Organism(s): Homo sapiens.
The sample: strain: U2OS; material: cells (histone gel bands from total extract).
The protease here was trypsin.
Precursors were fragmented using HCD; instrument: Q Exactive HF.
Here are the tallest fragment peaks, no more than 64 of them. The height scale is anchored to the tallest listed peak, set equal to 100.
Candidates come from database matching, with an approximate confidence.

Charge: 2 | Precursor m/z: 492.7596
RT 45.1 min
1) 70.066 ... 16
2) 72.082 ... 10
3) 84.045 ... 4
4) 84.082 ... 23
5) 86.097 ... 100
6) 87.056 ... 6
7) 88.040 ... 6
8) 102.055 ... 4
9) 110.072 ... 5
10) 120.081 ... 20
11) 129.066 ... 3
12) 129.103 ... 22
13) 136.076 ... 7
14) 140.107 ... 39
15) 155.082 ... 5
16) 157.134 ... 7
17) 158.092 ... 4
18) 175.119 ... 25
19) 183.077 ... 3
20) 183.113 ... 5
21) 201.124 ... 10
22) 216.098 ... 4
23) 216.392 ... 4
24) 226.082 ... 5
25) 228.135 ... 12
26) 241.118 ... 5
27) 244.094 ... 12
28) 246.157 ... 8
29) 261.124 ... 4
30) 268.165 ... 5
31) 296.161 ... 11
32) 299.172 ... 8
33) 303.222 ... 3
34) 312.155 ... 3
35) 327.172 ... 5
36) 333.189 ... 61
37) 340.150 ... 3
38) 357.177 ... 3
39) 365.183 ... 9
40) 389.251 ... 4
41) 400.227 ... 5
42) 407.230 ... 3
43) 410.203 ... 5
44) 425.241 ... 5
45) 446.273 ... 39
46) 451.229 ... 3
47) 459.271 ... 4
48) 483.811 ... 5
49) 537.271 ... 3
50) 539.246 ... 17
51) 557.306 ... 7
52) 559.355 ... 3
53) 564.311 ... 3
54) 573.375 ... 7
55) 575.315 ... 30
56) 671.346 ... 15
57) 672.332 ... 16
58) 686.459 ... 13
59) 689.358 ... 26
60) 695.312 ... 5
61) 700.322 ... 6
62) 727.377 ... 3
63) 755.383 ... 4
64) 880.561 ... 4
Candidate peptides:
1) [Gln->pyro-Glu]-QALNEISAR - 0.99
Chemical formula: C41H69N13O15 | Error: +1.1 ppm | Share of listed intensity explained: 62% | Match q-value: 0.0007 | Neutral mass: 983.505 Da
Marked peaks:
mz,ion
84.05,a1
86.10,L/I immonium
87.06,N immonium
102.06,E immonium
155.08,a2
158.09,y1-NH3
175.12,y1
183.08,b2
183.11,IS-H2O internal
201.12,IS internal
216.10,NE-CO internal
226.08,NE-H2O internal
228.14,LN internal
244.09,NE internal
246.16,y2
268.17,a3
296.16,b3
299.17,ALN internal
333.19,y3
357.18,LNE internal
410.20,b4
446.27,y4
539.25,b5
557.31,y5-H2O
575.32,y5
671.35,y6-H2O
672.33,y6-NH3
689.36,y6